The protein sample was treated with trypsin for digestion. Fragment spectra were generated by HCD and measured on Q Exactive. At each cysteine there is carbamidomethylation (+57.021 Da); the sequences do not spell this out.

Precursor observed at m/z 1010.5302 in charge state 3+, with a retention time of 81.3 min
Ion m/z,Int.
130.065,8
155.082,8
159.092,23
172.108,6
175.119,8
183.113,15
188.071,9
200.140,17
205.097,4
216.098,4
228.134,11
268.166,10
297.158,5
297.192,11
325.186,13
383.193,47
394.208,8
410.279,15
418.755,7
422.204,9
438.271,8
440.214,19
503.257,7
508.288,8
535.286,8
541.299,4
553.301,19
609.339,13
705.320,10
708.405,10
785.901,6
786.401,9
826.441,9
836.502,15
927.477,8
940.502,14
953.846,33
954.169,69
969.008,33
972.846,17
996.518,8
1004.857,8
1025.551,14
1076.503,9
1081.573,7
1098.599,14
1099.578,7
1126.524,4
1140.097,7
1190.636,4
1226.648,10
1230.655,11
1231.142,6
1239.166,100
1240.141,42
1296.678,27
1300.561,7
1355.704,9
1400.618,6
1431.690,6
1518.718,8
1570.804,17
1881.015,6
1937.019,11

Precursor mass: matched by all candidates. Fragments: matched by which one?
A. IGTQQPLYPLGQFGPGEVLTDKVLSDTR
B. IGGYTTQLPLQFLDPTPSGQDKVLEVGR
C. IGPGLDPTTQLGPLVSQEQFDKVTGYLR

Option C, IGPGLDPTTQLGPLVSQEQFDKVTGYLR.

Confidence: probable
Assignments: 175.119 (y1 +R), 508.288 (y4 +GYL), 609.339 (y5 +T), 708.405 (y6 +V), 836.502 (y7 +K), 418.755 (y7++), 1098.599 (y9 +FD), 1226.648 (y10 +Q), 1355.704 (y11 +E), 1570.804 (y13 +SQ), 785.901 (y13++), 940.502 (y16++ +PLV), 1937.019 (y17 +G), 969.008 (y17++), 1025.551 (y18++ +L), 1140.097 (y20++ +TQ), 1190.636 (y21++ +T), 1239.166 (y22++ +P), 1296.678 (y23++ +D), 972.846 (y27+++), 268.166 (b3 +IGP), 325.186 (b4 +G), 438.271 (b5 +L), 553.301 (b6 +D), 1081.573 (y9-NH3), 826.441 (y14-H2O++), 535.286 (b6-H2O), 1230.655 (b13-NH3), 297.192 (a4), 410.279 (a5), 1004.857 (p-NH3+++), 155.082 (internal GP), 216.098 (internal SQ), 383.193 (internal PGLD), 541.299 (internal PTTQL), 786.401 (y13++ isotope)